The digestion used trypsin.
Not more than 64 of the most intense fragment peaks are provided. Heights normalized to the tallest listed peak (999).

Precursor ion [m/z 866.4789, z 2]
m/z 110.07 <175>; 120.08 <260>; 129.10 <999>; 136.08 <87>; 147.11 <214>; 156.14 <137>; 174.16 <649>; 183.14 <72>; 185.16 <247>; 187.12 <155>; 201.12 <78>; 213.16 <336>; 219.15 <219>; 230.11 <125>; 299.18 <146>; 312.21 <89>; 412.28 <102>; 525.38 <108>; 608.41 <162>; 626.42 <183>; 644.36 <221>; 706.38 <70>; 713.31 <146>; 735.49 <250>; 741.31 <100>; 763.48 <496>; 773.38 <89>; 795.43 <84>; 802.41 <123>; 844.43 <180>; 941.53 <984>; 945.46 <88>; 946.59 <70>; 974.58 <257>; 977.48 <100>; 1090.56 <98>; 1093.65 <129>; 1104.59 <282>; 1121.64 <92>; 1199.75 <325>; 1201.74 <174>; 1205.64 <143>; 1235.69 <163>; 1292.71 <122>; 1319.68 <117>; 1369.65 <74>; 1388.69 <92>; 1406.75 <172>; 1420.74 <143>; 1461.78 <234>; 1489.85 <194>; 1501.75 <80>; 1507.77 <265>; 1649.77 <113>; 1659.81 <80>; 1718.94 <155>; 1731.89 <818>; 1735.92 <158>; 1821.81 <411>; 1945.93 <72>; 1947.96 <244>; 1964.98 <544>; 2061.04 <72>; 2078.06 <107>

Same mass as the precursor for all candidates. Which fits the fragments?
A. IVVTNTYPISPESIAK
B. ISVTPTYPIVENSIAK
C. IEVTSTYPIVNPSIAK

IVVTNTYPISPESIAK, listed as A.

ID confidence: confident
Peak labels:
y1-H2O 129.10
y9 941.53
b2 213.16
y10 1104.59
y6 644.36
y1 147.11
y13 1420.74
y11 1205.64
y12 1319.68
immonium Y 136.08
y2-NH3 201.12